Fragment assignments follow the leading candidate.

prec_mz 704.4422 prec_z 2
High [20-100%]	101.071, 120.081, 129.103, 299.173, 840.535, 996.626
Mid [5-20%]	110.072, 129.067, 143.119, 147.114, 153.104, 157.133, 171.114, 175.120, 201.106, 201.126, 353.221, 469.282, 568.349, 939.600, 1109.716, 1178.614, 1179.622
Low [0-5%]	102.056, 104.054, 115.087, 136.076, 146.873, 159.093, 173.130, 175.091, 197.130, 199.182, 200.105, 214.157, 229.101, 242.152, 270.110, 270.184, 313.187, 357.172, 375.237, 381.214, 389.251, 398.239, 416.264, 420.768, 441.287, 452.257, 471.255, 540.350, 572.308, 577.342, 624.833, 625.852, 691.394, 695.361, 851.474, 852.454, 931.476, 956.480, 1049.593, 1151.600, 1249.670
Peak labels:
101.071 Imm-Q
129.067 int(AG)
143.119 a2
153.104 b2-18
171.114 b2
175.120 y1
197.130 int(VP)
200.105 int(AQ)
214.157 int(QL-28)
242.152 int(QL)
270.184 int(LGV)
299.173 b3
313.187 int(AQL)
398.239 int(QLGV)
416.264 y4
420.768 y8^2
441.287 a5
452.257 b5-17
469.282 b5
540.350 a6
568.349 b6
840.535 y8
939.600 y9
996.626 y10
1109.716 y11
Putative IDs: {"VAQLGVPTLILAGR": 0.99}
Modifications: none | Elemental formula: C64H114N18O17 | Theoretical neutral mass: 1406.8609 Da | Error: +6.3 ppm | Matched intensity: 61% | Bonds covered: 7 of 13 | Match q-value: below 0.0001 | Protein: Glutamate 5-kinase (proB, A0A4P6HXC3) | Residues: 236-249 | Order not fixed by the main ion series: V1-A2, P7-I10, L11-G13

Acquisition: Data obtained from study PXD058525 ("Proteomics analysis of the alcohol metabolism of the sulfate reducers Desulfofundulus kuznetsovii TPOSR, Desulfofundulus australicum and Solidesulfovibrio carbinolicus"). Sample details: material: cells; genotype: wild type; treatment: electron donor: methanol; dose: 20 mM; medium: sulfate basal medium with cobalt and vitamin B12; time: mid-exponential phase. Proteolysis: trypsin. Acquisition: HCD on Orbitrap Exploris 480.